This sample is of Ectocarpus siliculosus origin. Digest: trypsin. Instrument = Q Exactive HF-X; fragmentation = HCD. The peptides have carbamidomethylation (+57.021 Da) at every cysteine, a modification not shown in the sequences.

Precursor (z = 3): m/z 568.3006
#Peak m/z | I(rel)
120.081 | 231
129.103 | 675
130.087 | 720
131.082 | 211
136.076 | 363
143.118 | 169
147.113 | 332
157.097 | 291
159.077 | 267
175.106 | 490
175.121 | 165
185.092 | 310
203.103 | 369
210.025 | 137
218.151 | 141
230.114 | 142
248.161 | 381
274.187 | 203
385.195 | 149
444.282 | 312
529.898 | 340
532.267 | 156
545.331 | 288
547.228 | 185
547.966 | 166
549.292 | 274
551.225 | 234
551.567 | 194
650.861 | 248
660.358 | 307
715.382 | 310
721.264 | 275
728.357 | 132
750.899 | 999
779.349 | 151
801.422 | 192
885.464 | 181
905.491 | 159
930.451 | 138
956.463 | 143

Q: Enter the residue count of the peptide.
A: Residue count: 17.

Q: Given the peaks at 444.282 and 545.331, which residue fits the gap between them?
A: Peak-to-peak difference 101.049; matches threonine (T), residue mass 101.048.

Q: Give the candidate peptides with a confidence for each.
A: TTAEAK[Methyl]AAGDIDTPVTK (0.99)

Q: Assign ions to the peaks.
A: y15²⁺ = 750.899; y1-NH3 = 130.087; y1-H2O = 129.103; a2 = 175.106; y2 = 248.161; b2 = 203.103; y1 = 147.113; y4 = 444.282; y14²⁺ = 715.382; b2-H2O = 185.092; y6 = 660.358; y5 = 545.331; y13²⁺ = 650.861; y16²⁺ = 801.422; b10 = 930.451

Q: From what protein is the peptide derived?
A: Mannitol 1-phosphate dehydrogenase (MPDH1, D7FMJ8), residues 125 to 141.

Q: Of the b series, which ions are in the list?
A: b2 and b10.

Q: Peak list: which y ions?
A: y1, y2, y4, y5, y6, y13, y14, y15 and y16.

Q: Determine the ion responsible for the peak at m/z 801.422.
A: At m/z 801.422 the ion is y16²⁺, which denotes the last 16 residues (TAEAKAAGDIDTPVTK), charge 2+.